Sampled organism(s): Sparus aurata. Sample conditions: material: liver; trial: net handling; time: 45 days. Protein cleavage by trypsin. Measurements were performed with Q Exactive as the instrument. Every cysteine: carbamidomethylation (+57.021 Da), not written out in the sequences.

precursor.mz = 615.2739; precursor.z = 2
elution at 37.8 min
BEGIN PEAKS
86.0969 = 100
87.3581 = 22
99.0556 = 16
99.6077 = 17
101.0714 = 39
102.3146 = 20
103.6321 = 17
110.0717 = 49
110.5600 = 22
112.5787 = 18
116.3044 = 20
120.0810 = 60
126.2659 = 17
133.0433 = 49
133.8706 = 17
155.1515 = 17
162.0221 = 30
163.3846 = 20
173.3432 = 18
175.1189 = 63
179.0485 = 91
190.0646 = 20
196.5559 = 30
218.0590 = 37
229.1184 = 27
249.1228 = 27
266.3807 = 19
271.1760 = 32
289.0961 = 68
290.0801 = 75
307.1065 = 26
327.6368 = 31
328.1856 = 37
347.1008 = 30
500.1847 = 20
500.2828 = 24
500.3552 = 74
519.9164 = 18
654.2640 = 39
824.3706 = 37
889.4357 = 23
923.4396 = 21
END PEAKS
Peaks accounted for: y1 (179.0485); y2 (307.1065); b2 (218.0590); b3 (347.1008); b6 (654.2640); b6^2 (327.6368); b8 (824.3706); b9 (923.4396); y2-18 (289.0961); y2-17 (290.0801); a1 (133.0433); a2 (190.0646); Imm-L/I (86.0969); Imm-Q (101.0714); Imm-H (110.0717)
Peptide call: CGEIGHVAVQC, probability 0.99
Calculated mass: 1228.5329 Da; Error: +0.3 ppm; Explained intensity: 49%; Backbone bonds with an ion: 6 of 10; Cleavage: one end was not made by the enzyme; Order not fixed by the main ion series: C1-G2, I4-H6, V7-A8